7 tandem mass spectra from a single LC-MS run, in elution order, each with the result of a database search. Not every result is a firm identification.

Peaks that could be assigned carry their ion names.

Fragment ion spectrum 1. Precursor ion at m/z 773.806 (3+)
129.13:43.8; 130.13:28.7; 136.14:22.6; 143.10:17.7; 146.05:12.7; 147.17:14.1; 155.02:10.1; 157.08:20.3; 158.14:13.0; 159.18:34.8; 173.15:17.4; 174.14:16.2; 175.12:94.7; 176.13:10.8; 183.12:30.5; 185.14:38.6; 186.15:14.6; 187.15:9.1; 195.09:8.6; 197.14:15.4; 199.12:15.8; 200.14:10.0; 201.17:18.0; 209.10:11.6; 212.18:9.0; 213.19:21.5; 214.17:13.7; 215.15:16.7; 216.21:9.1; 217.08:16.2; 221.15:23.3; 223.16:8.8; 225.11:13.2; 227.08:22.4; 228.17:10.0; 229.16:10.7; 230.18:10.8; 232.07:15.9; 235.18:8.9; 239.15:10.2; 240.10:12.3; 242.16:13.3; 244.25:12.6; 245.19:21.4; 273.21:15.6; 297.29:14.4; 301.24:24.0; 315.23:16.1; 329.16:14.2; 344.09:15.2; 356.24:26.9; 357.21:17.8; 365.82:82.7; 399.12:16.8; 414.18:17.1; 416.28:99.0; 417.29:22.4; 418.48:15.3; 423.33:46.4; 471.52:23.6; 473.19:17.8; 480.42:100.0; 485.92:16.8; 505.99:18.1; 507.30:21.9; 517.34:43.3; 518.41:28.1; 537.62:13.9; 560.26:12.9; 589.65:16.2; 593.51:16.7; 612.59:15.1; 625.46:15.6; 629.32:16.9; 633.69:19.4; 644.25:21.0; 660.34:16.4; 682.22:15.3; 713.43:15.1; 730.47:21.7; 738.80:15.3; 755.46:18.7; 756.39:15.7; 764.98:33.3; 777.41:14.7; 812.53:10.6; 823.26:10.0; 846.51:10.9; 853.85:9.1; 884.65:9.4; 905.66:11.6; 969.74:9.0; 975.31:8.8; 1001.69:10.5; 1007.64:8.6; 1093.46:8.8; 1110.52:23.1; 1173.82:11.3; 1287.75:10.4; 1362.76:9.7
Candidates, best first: no confident match

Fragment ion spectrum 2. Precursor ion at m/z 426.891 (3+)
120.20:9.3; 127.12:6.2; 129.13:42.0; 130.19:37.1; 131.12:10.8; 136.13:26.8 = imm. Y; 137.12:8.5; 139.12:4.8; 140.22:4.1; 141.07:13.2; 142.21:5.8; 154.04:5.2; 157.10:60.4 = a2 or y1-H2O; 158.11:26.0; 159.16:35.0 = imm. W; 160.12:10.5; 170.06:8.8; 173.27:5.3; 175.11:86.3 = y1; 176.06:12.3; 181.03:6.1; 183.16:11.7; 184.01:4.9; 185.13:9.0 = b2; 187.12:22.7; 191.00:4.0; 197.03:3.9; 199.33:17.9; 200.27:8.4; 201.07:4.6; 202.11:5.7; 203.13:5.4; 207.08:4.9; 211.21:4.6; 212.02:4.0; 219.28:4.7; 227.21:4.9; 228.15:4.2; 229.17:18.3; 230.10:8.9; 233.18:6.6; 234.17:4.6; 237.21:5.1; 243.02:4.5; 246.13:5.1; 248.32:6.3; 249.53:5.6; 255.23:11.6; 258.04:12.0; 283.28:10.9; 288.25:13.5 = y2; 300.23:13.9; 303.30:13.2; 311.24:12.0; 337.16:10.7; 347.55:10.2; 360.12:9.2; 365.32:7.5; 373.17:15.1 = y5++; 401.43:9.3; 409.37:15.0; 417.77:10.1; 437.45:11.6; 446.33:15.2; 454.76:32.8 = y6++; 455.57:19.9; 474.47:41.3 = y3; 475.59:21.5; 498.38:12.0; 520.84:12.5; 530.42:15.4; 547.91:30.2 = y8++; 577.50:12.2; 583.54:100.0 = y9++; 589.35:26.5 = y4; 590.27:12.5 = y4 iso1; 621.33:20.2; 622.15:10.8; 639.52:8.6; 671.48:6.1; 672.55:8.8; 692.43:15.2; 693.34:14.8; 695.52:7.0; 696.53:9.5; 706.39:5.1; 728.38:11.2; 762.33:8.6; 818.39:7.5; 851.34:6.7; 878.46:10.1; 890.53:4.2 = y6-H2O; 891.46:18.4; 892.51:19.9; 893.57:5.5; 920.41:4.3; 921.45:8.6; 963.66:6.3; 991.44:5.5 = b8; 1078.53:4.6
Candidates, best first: {"LAGEYRDWLR": "high, 98%"}
Mods: none
Cleavages seen: 8 of 9
Protein match: Polyketide synthase (pks, Q3L885)
Residues: 472-481

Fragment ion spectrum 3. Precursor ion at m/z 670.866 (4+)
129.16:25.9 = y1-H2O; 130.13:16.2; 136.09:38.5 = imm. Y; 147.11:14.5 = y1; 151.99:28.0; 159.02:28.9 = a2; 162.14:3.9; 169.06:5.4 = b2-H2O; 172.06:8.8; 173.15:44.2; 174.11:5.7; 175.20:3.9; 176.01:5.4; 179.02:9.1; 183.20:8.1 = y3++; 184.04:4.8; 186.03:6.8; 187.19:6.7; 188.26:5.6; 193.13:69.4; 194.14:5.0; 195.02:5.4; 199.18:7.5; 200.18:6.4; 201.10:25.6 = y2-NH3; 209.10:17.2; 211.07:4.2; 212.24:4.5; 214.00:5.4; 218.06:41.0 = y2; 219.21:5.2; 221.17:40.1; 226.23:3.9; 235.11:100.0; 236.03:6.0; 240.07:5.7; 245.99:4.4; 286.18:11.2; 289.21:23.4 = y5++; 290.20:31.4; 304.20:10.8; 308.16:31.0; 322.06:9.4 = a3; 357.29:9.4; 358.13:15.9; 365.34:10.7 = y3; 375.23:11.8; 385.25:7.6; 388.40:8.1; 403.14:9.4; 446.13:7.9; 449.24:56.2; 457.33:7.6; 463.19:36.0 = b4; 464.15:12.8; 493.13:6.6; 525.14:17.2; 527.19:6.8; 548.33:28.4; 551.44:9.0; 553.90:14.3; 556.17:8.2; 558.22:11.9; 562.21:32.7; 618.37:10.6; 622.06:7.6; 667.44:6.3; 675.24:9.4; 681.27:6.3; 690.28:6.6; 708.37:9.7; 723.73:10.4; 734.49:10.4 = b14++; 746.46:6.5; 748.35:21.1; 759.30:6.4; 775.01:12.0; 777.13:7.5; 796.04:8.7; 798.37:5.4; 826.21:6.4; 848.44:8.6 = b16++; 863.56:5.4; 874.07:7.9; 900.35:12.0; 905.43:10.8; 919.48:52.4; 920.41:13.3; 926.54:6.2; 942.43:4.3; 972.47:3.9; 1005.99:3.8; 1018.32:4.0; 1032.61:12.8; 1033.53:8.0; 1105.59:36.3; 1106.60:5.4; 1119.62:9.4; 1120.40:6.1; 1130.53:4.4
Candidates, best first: {"EGYLQSIHRASAPGARYFVLVFAK": "very low, 35%"}

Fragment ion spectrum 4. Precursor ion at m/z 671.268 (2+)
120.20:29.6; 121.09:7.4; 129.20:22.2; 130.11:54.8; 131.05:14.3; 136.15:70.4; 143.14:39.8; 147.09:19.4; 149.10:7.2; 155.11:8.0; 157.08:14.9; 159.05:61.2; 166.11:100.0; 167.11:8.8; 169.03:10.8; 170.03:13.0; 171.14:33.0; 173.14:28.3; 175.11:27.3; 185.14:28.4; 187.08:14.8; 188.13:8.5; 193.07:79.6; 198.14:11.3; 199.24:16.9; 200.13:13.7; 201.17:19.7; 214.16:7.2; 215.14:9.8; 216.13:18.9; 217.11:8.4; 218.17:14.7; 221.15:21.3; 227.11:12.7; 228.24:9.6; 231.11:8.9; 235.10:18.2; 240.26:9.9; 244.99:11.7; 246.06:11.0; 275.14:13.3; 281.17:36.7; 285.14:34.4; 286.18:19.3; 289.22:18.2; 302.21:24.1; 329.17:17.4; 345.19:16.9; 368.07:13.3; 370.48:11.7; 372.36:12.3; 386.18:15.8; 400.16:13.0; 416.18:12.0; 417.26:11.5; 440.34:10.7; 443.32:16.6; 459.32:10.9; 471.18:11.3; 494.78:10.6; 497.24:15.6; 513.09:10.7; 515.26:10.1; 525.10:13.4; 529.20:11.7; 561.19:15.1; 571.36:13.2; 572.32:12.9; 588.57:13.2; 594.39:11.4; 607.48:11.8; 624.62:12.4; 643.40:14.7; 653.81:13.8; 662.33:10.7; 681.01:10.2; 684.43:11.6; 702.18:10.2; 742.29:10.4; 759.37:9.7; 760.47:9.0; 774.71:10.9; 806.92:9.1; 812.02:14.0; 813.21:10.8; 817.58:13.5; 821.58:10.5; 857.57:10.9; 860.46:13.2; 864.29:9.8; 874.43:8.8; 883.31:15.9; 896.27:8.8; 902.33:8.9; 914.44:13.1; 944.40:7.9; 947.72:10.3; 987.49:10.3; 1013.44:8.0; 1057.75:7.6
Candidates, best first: unknown

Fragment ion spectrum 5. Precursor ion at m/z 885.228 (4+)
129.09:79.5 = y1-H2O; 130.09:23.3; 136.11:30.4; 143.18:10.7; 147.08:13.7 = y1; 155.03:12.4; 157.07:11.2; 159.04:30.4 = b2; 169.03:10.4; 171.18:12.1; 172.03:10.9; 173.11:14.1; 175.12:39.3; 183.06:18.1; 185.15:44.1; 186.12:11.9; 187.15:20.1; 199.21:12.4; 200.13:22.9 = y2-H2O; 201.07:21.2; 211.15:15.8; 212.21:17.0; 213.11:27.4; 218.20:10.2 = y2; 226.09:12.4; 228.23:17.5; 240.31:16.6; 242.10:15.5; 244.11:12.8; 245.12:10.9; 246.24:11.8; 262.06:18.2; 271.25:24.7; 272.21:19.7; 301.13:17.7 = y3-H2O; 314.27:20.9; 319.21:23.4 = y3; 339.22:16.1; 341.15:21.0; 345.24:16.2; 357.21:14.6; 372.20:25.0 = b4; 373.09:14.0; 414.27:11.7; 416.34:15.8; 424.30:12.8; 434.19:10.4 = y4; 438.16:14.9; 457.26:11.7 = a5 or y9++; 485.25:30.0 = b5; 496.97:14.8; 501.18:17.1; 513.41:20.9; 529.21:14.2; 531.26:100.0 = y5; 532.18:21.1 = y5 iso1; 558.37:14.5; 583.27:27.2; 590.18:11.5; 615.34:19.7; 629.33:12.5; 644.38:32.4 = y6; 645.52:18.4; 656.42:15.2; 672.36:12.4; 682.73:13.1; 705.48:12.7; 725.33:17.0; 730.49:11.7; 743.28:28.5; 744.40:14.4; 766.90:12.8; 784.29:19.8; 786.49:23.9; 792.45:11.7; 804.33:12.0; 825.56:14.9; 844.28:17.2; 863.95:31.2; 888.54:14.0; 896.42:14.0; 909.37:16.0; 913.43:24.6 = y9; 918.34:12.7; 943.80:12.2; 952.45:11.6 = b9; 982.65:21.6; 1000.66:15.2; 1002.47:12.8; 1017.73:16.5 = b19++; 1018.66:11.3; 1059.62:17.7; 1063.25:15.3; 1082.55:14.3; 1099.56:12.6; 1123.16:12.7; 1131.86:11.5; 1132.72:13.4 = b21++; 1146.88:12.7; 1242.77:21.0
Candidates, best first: {"ASVNIKPLEDKILVQANEAETTTASGLVIPDTAK isolated at M+1": "fairly high, 90%"}
Mods: none
Cleavages seen: 13 of 33

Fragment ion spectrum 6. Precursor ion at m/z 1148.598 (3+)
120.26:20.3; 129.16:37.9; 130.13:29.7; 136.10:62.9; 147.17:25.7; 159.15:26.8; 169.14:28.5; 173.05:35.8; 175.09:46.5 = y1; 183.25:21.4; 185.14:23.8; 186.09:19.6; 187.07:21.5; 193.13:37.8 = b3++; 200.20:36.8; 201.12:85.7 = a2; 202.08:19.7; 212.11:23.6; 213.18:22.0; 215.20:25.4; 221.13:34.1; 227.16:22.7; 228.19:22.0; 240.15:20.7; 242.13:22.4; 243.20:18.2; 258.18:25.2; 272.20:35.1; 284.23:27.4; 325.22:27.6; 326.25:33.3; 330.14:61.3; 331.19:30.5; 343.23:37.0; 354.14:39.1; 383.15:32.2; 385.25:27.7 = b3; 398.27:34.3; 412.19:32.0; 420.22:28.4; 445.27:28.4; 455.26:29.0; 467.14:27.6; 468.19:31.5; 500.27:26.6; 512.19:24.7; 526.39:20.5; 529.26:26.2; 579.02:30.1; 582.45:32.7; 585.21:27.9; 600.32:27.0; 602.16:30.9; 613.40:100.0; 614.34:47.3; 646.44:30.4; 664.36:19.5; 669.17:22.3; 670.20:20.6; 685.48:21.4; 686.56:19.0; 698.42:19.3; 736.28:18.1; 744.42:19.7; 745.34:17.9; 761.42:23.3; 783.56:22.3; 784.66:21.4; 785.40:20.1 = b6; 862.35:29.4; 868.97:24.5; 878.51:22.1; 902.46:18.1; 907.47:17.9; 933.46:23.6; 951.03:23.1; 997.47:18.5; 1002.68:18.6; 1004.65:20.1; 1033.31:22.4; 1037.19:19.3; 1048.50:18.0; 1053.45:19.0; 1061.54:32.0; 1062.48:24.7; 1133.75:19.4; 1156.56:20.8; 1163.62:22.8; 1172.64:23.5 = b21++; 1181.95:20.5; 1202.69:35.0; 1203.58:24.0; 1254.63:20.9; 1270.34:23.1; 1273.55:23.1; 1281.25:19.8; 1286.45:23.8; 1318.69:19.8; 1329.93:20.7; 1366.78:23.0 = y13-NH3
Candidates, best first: {"MPRPRM[+15.9949]HDPQAILDVAESLAVRC[+57.0215]GPAAVTIR": "very low, 15%", "AEELGLTWLAEIGAHGVVAGPDSTLQSQPANAIK": "very low, 10%", "M[+15.9949]PRPRMHDPQAILDVAESLAVRC[+57.0215]GPAAVTIR": "very low, 5%"}

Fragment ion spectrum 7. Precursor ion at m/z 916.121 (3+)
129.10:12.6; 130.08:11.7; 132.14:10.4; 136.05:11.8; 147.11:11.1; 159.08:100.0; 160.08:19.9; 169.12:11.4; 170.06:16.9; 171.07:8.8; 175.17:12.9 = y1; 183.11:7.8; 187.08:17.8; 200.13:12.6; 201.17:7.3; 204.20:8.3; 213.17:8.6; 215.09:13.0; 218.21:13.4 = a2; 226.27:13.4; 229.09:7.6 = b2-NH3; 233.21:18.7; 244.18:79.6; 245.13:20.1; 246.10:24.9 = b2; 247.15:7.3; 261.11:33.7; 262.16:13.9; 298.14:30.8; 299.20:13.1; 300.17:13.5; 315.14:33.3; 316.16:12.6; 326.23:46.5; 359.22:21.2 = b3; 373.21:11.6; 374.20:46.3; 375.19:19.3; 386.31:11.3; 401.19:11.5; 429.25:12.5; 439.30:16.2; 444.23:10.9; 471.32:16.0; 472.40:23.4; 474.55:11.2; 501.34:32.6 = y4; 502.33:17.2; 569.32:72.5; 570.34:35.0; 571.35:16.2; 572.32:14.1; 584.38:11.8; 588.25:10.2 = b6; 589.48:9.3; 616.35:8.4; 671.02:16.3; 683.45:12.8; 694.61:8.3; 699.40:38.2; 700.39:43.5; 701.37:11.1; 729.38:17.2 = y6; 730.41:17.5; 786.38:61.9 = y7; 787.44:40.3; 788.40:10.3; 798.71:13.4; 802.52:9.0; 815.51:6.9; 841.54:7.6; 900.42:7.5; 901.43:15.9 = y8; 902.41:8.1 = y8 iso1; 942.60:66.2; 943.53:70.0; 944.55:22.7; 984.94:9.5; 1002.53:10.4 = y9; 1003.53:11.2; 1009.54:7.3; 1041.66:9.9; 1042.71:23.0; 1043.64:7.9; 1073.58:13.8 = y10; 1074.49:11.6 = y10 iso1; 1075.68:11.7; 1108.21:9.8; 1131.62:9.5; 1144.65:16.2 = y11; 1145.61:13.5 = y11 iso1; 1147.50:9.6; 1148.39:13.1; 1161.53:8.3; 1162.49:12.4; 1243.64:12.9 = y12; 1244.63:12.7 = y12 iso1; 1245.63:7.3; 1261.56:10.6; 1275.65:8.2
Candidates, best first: {"NMITGAAQM[+15.9949]DGAILVVAATDGPMPQTR isolated at M+1": "fairly high, 90%"}
Mods: oxidation on M9
Cleavages seen: 12 of 26

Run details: Species of origin: Mycolicibacterium smegmatis. Whole-cell proteomics of Mycobacterium smegmatis wild type and a nagA deletion mutant grown in 7H9 medium to mid-exponential phase. The study asks how loss of the GlcNAc-6-P deacetylase NagA changes cell wall related protein abundance. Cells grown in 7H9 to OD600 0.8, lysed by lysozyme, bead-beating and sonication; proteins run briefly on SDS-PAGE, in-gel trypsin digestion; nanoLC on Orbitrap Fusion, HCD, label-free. Recorded for this sample: material: whole cells; medium: Middlebrook 7H9; time: mid-exponential phase (OD600 0.8); genotype: wild type. enzyme=trypsin. The peptides were measured on Orbitrap Fusion. Fragment masses are of low resolution, good to about 0.5 m/z.